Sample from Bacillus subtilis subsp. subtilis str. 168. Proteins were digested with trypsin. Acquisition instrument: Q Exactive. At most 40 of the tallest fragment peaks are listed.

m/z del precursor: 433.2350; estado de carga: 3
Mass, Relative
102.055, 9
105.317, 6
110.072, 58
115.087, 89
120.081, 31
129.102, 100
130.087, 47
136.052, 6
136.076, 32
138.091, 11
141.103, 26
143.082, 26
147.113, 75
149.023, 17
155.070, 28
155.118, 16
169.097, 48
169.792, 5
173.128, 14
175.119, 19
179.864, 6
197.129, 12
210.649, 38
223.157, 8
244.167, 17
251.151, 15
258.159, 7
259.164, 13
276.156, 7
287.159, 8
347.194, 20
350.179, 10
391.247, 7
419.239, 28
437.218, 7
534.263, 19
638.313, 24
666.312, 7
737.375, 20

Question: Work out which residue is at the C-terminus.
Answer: That is lysine (K).

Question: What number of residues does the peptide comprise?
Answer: Peptide length = 12 residues.

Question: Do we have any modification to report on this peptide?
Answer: No, none to report.

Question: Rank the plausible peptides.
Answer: AAPALHVYQAEK - very strong, 99%

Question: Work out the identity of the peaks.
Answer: 147.113: y1+ | 276.156: y2+ | 347.194: y3+ | 638.313: y5+ | 737.375: y6+ | 143.082: b2+ | 129.102: y1-H2O+ | 130.087: y1-NH3+ | 115.087: a2+ | 141.103: internal AP-CO | 169.097: internal AP | 223.157: internal LH-CO | 251.151: internal LH | 419.239: internal PALH | 102.055: Imm-E | 110.072: Imm-H | 136.076: Imm-Y

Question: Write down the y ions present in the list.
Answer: y1, y2, y3, y5 and y6.

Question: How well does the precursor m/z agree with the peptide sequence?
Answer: The m/z calculates to 433.2348, so the error is +0.4 ppm.